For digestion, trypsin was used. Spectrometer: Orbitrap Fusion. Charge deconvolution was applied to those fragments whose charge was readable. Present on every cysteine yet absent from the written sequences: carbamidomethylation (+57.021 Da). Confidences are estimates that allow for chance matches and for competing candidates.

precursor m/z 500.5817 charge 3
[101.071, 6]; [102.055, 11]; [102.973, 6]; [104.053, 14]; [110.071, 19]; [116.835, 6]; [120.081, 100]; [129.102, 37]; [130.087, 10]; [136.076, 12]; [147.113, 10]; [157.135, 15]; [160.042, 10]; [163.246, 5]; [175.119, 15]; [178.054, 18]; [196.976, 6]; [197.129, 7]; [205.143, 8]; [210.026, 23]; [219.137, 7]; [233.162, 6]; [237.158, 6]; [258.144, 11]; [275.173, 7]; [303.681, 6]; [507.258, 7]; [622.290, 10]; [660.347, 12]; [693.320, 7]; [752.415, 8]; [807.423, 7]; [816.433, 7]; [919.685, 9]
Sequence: LFRDQFADTMQK
Posterior probability: 0.99
Monoisotopic mass: 1498.7238 Da
Intensity explained: 55%
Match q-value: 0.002
Neutral mass: 1498.723 Da
Order not fixed by the main ion series: L1-Q5, T9-M10
Peak identities:
[101.071, 6] "Imm-Q"; [102.055, 11] "?"; [102.973, 6] "?"; [104.053, 14] "Imm-M"; [110.071, 19] "?"; [116.835, 6] "?"; [120.081, 100] "Imm-F"; [129.102, 37] "y1-H2O"; [130.087, 10] "y1-NH3"; [136.076, 12] "?"; [147.113, 10] "y1"; [157.135, 15] "?"; [160.042, 10] "?"; [163.246, 5] "?"; [175.119, 15] "?"; [178.054, 18] "?"; [196.976, 6] "?"; [197.129, 7] "?"; [205.143, 8] "?"; [210.026, 23] "?"; [219.137, 7] "?"; [233.162, 6] "a2"; [237.158, 6] "?"; [258.144, 11] "y2-NH3"; [275.173, 7] "y2"; [303.681, 6] "?"; [507.258, 7] "y4"; [622.290, 10] "y5"; [660.347, 12] "b5"; [693.320, 7] "y6"; [752.415, 8] "?"; [807.423, 7] "b6"; [816.433, 7] "?"; [919.685, 9] "?"